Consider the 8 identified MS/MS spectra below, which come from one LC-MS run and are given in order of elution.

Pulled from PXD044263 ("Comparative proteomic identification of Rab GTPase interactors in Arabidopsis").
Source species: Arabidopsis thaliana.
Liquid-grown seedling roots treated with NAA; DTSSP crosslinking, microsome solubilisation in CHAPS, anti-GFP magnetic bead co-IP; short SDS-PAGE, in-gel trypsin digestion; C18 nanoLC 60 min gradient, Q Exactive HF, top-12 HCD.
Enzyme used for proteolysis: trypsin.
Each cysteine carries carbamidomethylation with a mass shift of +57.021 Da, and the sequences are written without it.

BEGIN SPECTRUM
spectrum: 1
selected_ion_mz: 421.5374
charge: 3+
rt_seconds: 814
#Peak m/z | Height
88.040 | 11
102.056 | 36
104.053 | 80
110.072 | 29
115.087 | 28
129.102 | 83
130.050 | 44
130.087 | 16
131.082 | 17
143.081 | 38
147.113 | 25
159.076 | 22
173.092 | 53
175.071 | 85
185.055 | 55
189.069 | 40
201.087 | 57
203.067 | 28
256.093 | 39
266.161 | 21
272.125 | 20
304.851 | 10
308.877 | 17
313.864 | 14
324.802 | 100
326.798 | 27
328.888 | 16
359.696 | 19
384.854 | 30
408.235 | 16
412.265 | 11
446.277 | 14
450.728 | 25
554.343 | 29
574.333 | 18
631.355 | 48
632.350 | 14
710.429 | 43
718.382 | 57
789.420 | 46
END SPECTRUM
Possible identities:
- DSAAEASGGAGNKK: almost certain, 99%
Explained peaks:
y1 147.113
y4 446.277
y6 574.333
y7 631.355
y8 718.382
y8^2 359.696
y9 789.420
b2 203.067
y1-18 129.102
y1-17 130.087
y10-18^2 450.728
b2-18 185.055
b3-18 256.093
a1 88.040
a2 175.071
internal-AAE 272.125
immonium E 102.056

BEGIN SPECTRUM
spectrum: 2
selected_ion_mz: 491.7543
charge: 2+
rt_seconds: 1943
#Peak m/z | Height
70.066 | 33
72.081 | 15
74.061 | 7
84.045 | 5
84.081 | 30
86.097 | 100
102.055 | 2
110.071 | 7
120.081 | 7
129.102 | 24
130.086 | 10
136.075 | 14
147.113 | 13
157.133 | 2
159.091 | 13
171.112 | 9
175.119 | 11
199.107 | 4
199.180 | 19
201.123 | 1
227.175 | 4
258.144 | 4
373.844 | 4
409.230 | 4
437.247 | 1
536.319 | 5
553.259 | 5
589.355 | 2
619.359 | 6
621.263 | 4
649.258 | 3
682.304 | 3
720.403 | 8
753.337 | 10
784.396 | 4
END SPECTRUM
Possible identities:
- TPTM(ox)VYVR: almost certain, 99%
Explained peaks:
y1 175.119
y3 437.247
y4 536.319
y6 784.396
b2 199.107
y5-64 619.359
y6-64 720.403
a1 74.061
a2 171.112
immonium P 70.066
immonium V 72.081
immonium Y 136.075

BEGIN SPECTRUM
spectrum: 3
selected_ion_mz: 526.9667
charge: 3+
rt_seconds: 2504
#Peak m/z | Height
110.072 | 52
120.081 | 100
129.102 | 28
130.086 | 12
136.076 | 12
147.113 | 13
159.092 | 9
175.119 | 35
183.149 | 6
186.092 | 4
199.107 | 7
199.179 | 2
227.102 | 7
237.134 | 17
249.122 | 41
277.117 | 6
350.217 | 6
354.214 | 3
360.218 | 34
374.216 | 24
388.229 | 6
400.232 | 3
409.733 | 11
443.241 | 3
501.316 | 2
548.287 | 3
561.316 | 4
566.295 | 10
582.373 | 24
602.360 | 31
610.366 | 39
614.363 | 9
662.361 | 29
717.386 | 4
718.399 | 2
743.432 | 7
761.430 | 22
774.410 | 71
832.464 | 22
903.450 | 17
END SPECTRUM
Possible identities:
- AATRPIHAVTTWVR: almost certain, 99%
Explained peaks:
y1 175.119
y4 561.316
y5 662.361
y6 761.430
y7 832.464
b4 400.232
b6 610.366
b7^2 374.216
b8^2 409.733
y3-17 443.241
a6 582.373
immonium H 110.072
immonium W 159.092
Likely co-fragmented peptide: FEGDTLVNR (2+), giving b2 277.117, y3 388.229, y4 501.316, y5 602.360, y6 717.386, y7 774.410, y8 903.450

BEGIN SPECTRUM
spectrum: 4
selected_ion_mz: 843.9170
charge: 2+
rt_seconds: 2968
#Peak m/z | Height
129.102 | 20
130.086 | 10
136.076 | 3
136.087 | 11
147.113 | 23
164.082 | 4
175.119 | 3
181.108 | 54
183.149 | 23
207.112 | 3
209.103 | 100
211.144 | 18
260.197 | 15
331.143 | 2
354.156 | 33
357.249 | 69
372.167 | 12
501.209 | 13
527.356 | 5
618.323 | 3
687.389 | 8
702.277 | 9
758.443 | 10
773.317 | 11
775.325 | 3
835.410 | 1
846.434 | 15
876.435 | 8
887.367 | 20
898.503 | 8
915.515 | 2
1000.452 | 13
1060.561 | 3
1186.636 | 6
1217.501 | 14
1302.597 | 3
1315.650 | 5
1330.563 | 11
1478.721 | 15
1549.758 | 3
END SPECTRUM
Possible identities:
- HAYESNANLCGLPLK: almost certain, 99%
Explained peaks:
y1 147.113
y2 260.197
y3 357.249
y5 527.356
y6 687.389
y11 1186.636
y12 1315.650
y13 1478.721
y14 1549.758
b2 209.103
b3 372.167
b4 501.209
b6 702.277
b7 773.317
b8 887.367
b9 1000.452
b11 1217.501
b12 1330.563
y1-18 129.102
y1-17 130.086
b3-18 354.156
a2 181.108
a12 1302.597
p-17^2 835.410
internal-LP-28 183.149
internal-LP 211.144
internal-LCG 331.143
immonium Y 136.076

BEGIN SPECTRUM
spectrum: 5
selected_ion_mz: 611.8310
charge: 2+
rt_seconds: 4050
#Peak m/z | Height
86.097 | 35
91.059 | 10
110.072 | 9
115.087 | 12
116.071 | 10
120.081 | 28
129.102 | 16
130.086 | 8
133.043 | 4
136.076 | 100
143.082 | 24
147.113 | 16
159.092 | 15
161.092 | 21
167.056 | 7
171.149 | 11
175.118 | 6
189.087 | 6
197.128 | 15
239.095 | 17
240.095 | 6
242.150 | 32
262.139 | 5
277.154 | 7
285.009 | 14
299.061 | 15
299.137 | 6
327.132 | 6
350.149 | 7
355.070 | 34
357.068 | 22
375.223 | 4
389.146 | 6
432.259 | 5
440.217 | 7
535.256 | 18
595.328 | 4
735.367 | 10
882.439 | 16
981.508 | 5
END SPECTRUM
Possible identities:
- AAVVFSICLDK: almost certain, 99%
Explained peaks:
y1 147.113
y2 262.139
y3 375.223
y4 535.256
y6 735.367
y7 882.439
y8 981.508
b2 143.082
b3 242.150
y1-18 129.102
y1-17 130.086
a2 115.087
internal-CLD 389.146
immonium L/I 86.097
immonium F 120.081
immonium C(cam) 133.043

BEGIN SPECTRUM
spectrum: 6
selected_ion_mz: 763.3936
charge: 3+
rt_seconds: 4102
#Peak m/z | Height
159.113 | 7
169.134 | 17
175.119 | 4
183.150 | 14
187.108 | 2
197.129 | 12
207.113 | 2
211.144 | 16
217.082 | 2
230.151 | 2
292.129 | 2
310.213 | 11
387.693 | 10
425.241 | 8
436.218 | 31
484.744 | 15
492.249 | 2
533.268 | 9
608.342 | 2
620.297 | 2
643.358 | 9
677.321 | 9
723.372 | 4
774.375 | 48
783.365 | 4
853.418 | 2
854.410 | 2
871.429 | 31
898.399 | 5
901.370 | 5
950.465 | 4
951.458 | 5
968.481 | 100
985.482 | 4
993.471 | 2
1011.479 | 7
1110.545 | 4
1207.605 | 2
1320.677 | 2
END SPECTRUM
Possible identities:
- LPVLDGSFFTKDPPPGSPSSSR: highly likely, 90%
Explained peaks:
y1 175.119
y4 436.218
y5 533.268
y6 620.297
y7 677.321
y8 774.375
y8^2 387.693
y9 871.429
y10 968.481
y10^2 484.744
b2 211.144
b3 310.213
b12 1320.677
y9-18 853.418
y10-18 950.465
y10-17 951.458
a2 183.150
internal-PV-28 169.134
internal-PV 197.129
internal-TK 230.151
internal-GSF 292.129
internal-PVLD 425.241
internal-FTKD 492.249

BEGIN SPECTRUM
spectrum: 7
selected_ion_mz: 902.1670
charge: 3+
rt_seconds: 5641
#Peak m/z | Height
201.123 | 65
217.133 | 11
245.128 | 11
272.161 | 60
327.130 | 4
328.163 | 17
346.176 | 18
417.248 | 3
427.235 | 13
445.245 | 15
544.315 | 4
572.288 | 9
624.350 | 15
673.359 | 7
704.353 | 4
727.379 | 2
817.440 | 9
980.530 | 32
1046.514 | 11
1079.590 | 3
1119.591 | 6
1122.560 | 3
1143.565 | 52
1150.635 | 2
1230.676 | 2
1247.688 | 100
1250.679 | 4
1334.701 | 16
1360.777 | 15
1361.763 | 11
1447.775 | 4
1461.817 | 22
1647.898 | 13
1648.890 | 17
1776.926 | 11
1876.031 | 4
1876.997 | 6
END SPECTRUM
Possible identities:
- SLALPFTVVEWTLPAVPRPGQGGPSK: almost certain, 99%
Explained peaks:
y5 445.245
y8 727.379
y10 980.530
y11 1079.590
y12 1150.635
y13 1247.688
y13^2 624.350
y14 1360.777
y15 1461.817
y16 1647.898
y17 1776.926
y18 1876.031
b2 201.123
b3 272.161
y5-18 427.235
y13-17 1230.676
internal-PF-28 217.133
internal-PF 245.128
internal-PFT 346.176
internal-PFTVV 544.315
internal-PFTVVE 673.359
y16 13C 1648.890

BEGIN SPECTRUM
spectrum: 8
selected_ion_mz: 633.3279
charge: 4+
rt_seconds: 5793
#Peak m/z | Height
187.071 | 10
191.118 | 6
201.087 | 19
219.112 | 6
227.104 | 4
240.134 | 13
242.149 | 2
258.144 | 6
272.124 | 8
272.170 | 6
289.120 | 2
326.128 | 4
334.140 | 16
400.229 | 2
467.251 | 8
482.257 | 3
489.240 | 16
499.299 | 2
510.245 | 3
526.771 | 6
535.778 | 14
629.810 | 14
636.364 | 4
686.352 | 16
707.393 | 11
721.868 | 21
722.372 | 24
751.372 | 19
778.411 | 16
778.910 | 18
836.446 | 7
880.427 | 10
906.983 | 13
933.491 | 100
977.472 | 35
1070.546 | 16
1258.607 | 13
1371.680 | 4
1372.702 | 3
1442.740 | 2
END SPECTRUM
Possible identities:
- DAFAEALGSLLALGMHPEAHVQPR: almost certain, 99%
Explained peaks:
y2 272.170
y3 400.229
y4 499.299
y5 636.364
y6 707.393
y7 836.446
y8 933.491
y8^2 467.251
y9 1070.546
y9^2 535.778
y11 1258.607
y11^2 629.810
y12 1371.680
y12^2 686.352
y13 1442.740
y13^2 721.868
y14^2 778.411
y17^2 906.983
b2 187.071
b3 334.140
y9-18^2 526.771
internal-AF-28 191.118
internal-AE 201.087
internal-AF 219.112
internal-PE 227.104
internal-LGS-18 240.134
internal-ALG 242.149
internal-LGS 258.144
internal-AEA 272.124
internal-GMH 326.128
y13^2 13C 722.372
y14^2 13C 778.910